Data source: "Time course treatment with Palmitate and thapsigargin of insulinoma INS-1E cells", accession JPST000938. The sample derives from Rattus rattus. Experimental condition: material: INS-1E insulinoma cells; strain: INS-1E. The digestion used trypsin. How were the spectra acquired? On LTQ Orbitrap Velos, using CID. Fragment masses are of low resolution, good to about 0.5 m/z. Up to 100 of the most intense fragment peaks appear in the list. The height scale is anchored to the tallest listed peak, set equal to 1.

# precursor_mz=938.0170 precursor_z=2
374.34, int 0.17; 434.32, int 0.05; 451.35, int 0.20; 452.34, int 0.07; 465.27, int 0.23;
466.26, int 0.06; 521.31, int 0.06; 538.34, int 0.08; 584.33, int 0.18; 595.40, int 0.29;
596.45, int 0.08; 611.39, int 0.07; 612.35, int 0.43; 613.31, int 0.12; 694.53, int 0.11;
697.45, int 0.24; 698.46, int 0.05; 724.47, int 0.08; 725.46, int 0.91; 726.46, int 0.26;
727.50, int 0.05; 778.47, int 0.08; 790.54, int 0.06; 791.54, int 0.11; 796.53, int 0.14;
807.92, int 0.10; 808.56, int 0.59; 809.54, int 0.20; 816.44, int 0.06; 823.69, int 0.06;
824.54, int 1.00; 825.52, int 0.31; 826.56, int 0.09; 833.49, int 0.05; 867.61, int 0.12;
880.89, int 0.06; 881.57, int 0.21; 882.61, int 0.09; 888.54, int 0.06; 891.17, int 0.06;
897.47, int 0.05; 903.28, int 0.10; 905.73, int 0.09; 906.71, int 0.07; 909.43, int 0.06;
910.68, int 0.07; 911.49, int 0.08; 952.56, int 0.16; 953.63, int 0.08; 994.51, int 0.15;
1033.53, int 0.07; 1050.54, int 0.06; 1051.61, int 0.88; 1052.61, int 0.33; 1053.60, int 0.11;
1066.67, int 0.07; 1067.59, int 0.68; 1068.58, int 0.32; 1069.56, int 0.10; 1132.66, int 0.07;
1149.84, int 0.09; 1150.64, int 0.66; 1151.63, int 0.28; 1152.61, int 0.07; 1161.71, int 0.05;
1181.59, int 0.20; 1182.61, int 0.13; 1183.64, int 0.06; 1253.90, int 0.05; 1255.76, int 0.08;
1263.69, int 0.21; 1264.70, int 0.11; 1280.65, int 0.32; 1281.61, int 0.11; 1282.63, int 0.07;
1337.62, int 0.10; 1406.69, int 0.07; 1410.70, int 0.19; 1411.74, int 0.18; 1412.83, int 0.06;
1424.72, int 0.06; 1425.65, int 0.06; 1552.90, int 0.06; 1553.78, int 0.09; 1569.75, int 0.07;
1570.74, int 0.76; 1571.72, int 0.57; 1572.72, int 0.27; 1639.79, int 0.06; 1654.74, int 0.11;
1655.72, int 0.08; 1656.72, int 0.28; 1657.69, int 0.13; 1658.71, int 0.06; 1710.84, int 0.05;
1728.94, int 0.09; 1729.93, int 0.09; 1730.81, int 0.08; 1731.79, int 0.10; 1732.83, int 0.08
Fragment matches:
824.54: b4
725.46: b3
1051.61: y8
1067.59: b7
1150.64: y9
808.56: y5
612.35: b2
1052.61: y8 isotope
1280.65: b9
1068.58: b7 isotope
825.52: b4 isotope
595.40: y3
1151.63: y9 isotope
726.46: b3 isotope
697.45: a3
465.27: b1
1263.69: y10 or b9-NH3
881.57: b5
809.54: y5 isotope
1181.59: b8
451.35: y1
1410.70: y11
1411.74: y11 isotope
584.33: a2
952.56: b6
994.51: y7
796.53: a4
1182.61: b8 isotope
613.31: b2 isotope
1281.61: b9 isotope
791.54: y5-NH3
694.53: y4
1337.62: b10
882.61: b5 isotope
953.63: b6 isotope
596.45: y3 isotope
538.34: y2
1406.69: b11-H2O
1033.53: y8-H2O
452.34: y1 isotope
1132.66: y9-H2O
1424.72: b11
790.54: y5-H2O
521.31: y2-NH3
1425.65: b11 isotope
1050.54: b7-NH3
466.26: b1 isotope
434.32: y1-NH3
Candidates:
- [iTRAQ8plex]-C[Carbamidomethyl]FIVGADNVGSK[iTRAQ8plex]	high, 99%
Modified residues: an iTRAQ 8-plex tag on the N-terminus, carbamidomethylation on C1 and an iTRAQ 8-plex tag on K12
Molecular formula: C68[13C]14H135N21[15N]2O24S
Calculated monoisotopic mass: 1874.0181 Da
Error: +0.7 ppm
Matched intensity: 67%
Protein: Large ribosomal subunit protein uL10 (Rplp0, P19945)
Position in protein: 27-38
Order not shown by the fragments: none